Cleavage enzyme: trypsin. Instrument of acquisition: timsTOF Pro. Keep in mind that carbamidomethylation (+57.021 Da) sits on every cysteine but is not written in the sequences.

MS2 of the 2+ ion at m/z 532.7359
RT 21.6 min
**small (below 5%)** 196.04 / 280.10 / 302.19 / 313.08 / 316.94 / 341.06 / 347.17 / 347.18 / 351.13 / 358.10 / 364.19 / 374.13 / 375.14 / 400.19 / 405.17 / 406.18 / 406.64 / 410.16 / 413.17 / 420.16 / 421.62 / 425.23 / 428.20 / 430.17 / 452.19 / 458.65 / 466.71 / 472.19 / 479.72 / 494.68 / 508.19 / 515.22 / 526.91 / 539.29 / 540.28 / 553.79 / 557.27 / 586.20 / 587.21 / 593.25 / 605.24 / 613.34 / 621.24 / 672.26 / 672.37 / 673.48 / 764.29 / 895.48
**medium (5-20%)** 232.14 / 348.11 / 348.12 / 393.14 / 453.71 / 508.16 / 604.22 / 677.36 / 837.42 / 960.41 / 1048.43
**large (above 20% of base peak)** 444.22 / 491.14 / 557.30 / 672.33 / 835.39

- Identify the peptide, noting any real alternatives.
  - DNYDLPDGR	almost certain

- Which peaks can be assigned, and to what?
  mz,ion
232.14,y2+
347.17,y3+
444.22,y4+
557.30,y5+
672.33,y6+
835.39,y7+
393.14,b3+
508.16,b4+
621.24,b5+
539.29,y5-H2O+
540.28,y5-NH3+
466.71,y8-NH3++
491.14,b4-NH3+
604.22,b5-NH3+
593.25,a5+

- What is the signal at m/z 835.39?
  It is y7+ at m/z 835.39: the last 7 residues (YDLPDGR), charge 1+.

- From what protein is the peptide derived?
  Putative phosphoribosylaminoimidazole-succinocarboxamide synthase 2 (purC2, Q9A3G2), residues 27 to 35.

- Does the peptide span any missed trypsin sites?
  No missed sites.